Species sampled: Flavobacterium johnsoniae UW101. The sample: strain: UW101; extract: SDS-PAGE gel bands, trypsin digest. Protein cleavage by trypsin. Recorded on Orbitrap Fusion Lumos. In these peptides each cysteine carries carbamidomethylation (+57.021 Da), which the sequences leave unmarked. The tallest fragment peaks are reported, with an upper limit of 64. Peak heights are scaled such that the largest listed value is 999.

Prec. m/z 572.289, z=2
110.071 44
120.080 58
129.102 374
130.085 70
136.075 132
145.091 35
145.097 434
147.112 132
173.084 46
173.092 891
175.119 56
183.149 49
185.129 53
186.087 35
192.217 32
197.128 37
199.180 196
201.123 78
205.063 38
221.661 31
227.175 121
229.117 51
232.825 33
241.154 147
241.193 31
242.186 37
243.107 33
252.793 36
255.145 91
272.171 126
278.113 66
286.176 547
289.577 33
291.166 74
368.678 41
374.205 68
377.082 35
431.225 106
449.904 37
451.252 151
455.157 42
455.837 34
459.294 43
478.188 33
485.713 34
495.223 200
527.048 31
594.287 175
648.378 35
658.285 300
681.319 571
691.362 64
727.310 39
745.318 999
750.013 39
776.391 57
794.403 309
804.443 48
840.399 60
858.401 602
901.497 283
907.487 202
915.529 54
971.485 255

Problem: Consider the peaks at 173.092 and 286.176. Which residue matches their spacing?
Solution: Observed 113.084, residue mass 113.084, matched to leucine or isoleucine (L/I).

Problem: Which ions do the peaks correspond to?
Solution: 147.112: y1, 291.166: y3, 495.223: y5, 658.285: y6, 745.318: y7, 858.401: y8, 971.485: y9, 173.092: b2, 286.176: b3, 129.102: y1-18, 130.085: y1-17, 374.205: y4-64, 431.225: y5-64, 594.287: y6-64, 681.319: y7-64, 727.310: y7-18, 794.403: y8-64, 907.487: y9-64, 145.097: a2, 185.129: int(AL), 199.180: int(LL-28), 201.123: int(LS), 205.063: int(GM[Oxidation]), 227.175: int(LL), 455.157: int(SYGM[Oxidation]), 136.075: Y immonium

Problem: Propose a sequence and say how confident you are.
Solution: TALLSYGM[Oxidation]SGK
Est. probability: 0.99

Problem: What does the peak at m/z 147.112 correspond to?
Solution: Identity of m/z 147.112: y1 - the last residue (K), charge 1+.

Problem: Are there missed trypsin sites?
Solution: None.

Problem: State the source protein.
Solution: Oxidoreductase domain protein (Fjoh_1166, A5FKS2), residues 6 to 16.